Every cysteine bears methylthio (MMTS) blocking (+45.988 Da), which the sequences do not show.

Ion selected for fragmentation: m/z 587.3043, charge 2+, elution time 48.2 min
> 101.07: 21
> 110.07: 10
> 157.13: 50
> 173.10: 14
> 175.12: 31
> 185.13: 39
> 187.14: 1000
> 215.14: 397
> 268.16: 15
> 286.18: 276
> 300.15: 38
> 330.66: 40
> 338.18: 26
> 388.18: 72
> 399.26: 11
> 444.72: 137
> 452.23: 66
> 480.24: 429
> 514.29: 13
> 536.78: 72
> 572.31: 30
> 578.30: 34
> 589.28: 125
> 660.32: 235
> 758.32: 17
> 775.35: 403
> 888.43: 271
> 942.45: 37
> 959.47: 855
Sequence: TIALDAHNYR [firm]
Formula: C51H80N16O16; Share of listed intensity explained: 99%; Bond coverage: 9 of 9; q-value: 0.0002; Species: Heligmosomoides polygyrus
Marked peaks: 110.07 [imm(H)], 157.13 [internal IA-CO], 175.12 [y(1)], 185.13 [internal IA], 187.14 [a(2)], 215.14 [b(2)], 268.16 [b(3)-H2O], 286.18 [b(3)], 300.15 [internal ALD], 330.66 [y(5)²⁺], 338.18 [y(2)], 388.18 [y(6)²⁺], 399.26 [b(4)], 444.72 [y(7)²⁺], 452.23 [y(3)], 480.24 [y(8)²⁺], 514.29 [b(5)], 536.78 [y(9)²⁺], 578.30 [precursor-H2O²⁺], 589.28 [y(4)], 660.32 [y(5)], 758.32 [y(6)-NH3], 775.35 [y(6)], 888.43 [y(7)], 942.45 [y(8)-NH3], 959.47 [y(8)]

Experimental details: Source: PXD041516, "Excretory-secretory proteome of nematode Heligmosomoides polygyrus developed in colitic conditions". The sample is from Heligmosomoides polygyrus bakeri. The sample: material: excretory-secretory products; time: L4 stage (6 days post infection). Digestion enzyme: trypsin. Measurements were performed with LTQ Orbitrap Elite as the instrument.